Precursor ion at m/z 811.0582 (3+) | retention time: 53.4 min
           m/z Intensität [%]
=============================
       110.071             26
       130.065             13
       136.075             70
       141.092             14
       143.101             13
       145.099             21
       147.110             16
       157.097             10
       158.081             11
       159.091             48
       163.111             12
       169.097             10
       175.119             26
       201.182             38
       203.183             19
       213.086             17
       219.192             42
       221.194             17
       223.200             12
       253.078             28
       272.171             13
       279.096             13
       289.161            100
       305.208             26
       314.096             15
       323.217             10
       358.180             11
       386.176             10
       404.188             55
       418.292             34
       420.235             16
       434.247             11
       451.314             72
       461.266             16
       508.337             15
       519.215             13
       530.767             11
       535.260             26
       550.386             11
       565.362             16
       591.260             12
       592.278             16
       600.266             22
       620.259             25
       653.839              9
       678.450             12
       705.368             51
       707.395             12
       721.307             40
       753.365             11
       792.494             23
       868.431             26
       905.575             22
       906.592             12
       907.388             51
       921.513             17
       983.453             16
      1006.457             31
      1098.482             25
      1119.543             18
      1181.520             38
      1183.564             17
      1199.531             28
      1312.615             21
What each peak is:
136.075,Imm-Y
159.091,Imm-W
175.119,y1
279.096,int(YD)
289.161,y3
386.176,y4-H2O
404.188,y4
420.235,b1
519.215,y5
535.260,b2
592.278,b3
620.259,y6
705.368,b4
721.307,y7
868.431,b5
907.388,y8
983.453,b6
1006.457,y9
1098.482,b7
1119.543,y10
1181.520,b8-H2O
1199.531,b8
1312.615,b9
Proposed sequence: [+304.2054]-DN[+0.9840]GLYDDTIIVWTTDN[+0.9840]GGR [confident]
PTMs: an iTRAQ 8-plex tag on the N-terminus, deamidation on N2 and deamidation on N16 | Calculated monoisotopic mass: 2430.1494 Da | Explained intensity: 50% | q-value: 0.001 | Source protein: Putative arylsulfatase B-like (C7M84_014069, A0A3R7QHQ2) | Position in protein: 86-104 | Species: Penaeus vannamei | Precursor neutral mass: 2430.153 Da | Residues the ladder does not order: none

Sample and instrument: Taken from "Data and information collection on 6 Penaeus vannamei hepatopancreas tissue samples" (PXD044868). This one is from Penaeus vannamei. Sample details: material: hepatopancreas; treatment: white spot syndrome virus infection; time: 12 h post infection. Digestion of the proteins employed trypsin. Mass spectrometer: Q Exactive HF.